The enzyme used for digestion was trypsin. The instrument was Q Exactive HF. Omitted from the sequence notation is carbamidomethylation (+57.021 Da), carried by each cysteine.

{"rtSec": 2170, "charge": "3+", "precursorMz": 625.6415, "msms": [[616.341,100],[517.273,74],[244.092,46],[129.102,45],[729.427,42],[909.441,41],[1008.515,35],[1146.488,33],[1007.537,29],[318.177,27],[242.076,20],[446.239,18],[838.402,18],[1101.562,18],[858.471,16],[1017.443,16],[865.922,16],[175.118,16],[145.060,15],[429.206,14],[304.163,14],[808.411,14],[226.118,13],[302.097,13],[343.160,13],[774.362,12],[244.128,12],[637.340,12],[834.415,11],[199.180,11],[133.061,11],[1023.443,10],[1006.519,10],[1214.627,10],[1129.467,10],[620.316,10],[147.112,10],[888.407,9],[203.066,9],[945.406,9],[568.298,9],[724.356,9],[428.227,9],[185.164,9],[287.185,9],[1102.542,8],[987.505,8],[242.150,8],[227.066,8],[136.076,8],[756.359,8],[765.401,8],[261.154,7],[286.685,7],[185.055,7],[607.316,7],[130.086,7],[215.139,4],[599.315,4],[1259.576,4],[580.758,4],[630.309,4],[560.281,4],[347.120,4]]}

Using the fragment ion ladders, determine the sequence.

The precursor m/z of 625.6415 at charge 3+ translates to a neutral mass of 1873.903 Da.

The y ladder begins at 19.018 (water plus a proton) and is read from the C-terminus:
y1 147.112: +128.094 = K
y2 261.154: +114.042 = N
y3 318.177: +57.023 = G
y4 446.239: +128.062 = Q
y5 517.273: +71.034 = A
y6 616.341: +99.068 = V
y7 729.427: +113.086 = L/I
y8 858.471: +129.044 = E
y9 987.505: +129.034 = E
y10 1101.562: +114.057 = N
y11 1214.627: +113.065 = L/I
From the final y ion to the full peptide (MH+): 660.28 = an unassigned stretch

The b series is read from the N-terminus and starts from a proton (1.007):
b2 145.060: +144.053 = perhaps G + S (order unknown)
b4 347.120: +202.060 = perhaps A + M, or D + S (order unknown)
b 774.362: +427.242 = an unassigned stretch
b 888.407: +114.045 = N
b 1017.443: +129.036 = E
b 1146.488: +129.045 = E
b 1259.576: +113.088 = L/I

b 347.120 plus y 1214.627 differs from the neutral mass plus two protons by 314.17 = perhaps K + W (order unknown)

Reading, N- to C-terminus: [144.053][202.060][314.17]LNEELVAQGNK (unresolved stretches are given as masses). L is written for L/I.

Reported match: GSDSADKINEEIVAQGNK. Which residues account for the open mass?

144.053: GS, 144.053 by calculation
202.060: DS, 202.059 by calculation
314.17: ADK, 314.159 by calculation
The peptide's calculated mass is 1873.902 Da.

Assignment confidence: high, 99%
Interpreted peaks:
147.112: y1 +K
261.154: y2 +N
318.177: y3 +G
446.239: y4 +Q
517.273: y5 +A
616.341: y6 +V
729.427: y7 +I
858.471: y8 +E
987.505: y9 +E
1101.562: y10 +N
1214.627: y11 +I
808.411: y15^2
865.922: y16^2 +D
909.441: y17^2 +S
145.060: b2 +GS
347.120: b4 +DS
774.362: b8
888.407: b9 +N
1017.443: b10 +E
1146.488: b11 +E
1259.576: b12 +I
129.102: y1-H2O
130.086: y1-NH3
244.128: y2-NH3
428.227: y4-H2O
429.206: y4-NH3
599.315: y6-NH3
242.076: b3-H2O
756.359: b8-H2O
1129.467: b11-NH3
185.055: SD-H2O internal
203.066: SD internal
244.092: NE internal